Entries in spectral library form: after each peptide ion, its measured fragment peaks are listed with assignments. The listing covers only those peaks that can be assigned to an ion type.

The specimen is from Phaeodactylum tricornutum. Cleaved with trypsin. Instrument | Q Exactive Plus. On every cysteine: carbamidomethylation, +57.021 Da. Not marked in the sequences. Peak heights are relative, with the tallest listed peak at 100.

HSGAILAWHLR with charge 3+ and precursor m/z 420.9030
110.071:100 immonium H;158.092:9 y(1)-NH3;159.091:54 immonium W
175.118:61 y(1);213.133:12 y(3)^2+;216.097:11 internal SGA
225.097:13 b(2);251.149:15 internal HL;288.202:14 y(2)
297.659:12 y(4)-NH3^2+;353.156:35 b(4);425.260:35 y(3)
438.244:12 a(5);448.228:10 b(5)-H2O;466.240:34 b(5)
579.322:9 b(6);611.339:28 y(4);682.375:35 y(5)
795.460:11 y(6)
Probability correct: 0.99

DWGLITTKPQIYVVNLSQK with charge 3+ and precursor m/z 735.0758
159.091:19 immonium W;171.148:32 internal VV-CO;183.112:11 internal LS-H2O
199.143:11 internal VV;201.123:18 internal LS;215.138:12 internal IT
226.118:19 internal PQ;230.149:36 internal TK;258.142:11 y(2)-NH3
274.117:75 a(2);284.101:18 b(2)-H2O;302.112:45 b(2)
339.201:14 internal PQI;359.133:100 b(3);362.202:20 y(3)
472.217:18 b(4);589.329:25 y(5);688.398:27 y(6)
787.471:11 y(7);809.959:16 y(14)^2+;866.505:15 y(15)^2+
950.531:25 y(8);1063.613:11 y(9);1288.721:75 y(11)
Probability correct: 0.99

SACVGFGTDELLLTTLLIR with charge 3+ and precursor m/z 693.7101
159.075:8 b(2);175.118:63 y(1);199.178:15 internal LL-CO
227.174:15 internal LL;288.201:16 y(2);319.104:15 b(3)
401.283:10 y(3);514.366:14 y(4);615.420:71 y(5)
716.461:100 y(6);829.549:78 y(7);942.629:42 y(8)
Probability correct: 0.99

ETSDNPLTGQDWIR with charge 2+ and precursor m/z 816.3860
300.119:10 b(3)-H2O;317.108:12 internal SDN;474.282:15 y(3)
529.188:11 b(5)-H2O;543.291:20 y(9)^2+;589.312:14 y(4)
774.388:60 y(6);875.436:64 y(7);988.526:22 y(8)
1085.574:100 y(9);1199.612:20 y(10)
Probability correct: 0.99

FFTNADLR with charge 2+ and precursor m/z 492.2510
74.061:5 immonium T;86.097:74 immonium L/I;87.056:4 immonium N
88.040:4 immonium D;120.081:100 immonium F;158.092:3 y(1)-NH3
175.119:13 y(1);216.097:4 internal TN;267.149:22 a(2)
288.202:30 y(2);295.143:4 b(2);474.269:3 y(4)
588.308:6 y(5);689.355:21 y(6);836.423:5 y(7)
Probability correct: 0.99